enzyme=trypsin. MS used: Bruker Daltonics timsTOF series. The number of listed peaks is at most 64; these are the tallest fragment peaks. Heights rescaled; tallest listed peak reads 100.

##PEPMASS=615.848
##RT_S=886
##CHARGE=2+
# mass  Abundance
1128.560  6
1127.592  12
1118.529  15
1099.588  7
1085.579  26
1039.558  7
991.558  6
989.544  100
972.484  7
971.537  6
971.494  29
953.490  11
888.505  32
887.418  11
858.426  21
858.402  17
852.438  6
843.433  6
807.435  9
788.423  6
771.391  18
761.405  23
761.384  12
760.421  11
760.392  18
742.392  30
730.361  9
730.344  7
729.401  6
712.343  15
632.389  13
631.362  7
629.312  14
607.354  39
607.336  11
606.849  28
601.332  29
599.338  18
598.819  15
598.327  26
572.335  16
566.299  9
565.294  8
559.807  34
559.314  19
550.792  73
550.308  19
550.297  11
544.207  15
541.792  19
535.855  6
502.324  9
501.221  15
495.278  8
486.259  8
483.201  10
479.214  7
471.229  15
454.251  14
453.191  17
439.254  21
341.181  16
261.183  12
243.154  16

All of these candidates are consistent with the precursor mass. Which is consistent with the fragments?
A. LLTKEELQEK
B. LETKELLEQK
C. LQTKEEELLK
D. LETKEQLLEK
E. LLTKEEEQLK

It is C, LQTKEEELLK.

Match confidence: 99%
Ions assigned:
mz,ion
486.259,b8++
495.278,y8++
501.221,int EEEL
502.324,y4
550.308,y9-H2O++
550.792,y9-NH3++
559.314,y9++
606.849,parent-H2O++
607.336,parent-NH3++
607.354,parent-H2O++ isotope
631.362,y5
712.343,b6-NH3
742.392,y6-H2O
760.421,y6
858.426,b7
888.505,y7
953.490,b8-H2O
971.494,b8
971.537,y8-H2O
989.544,y8
1099.588,y9-H2O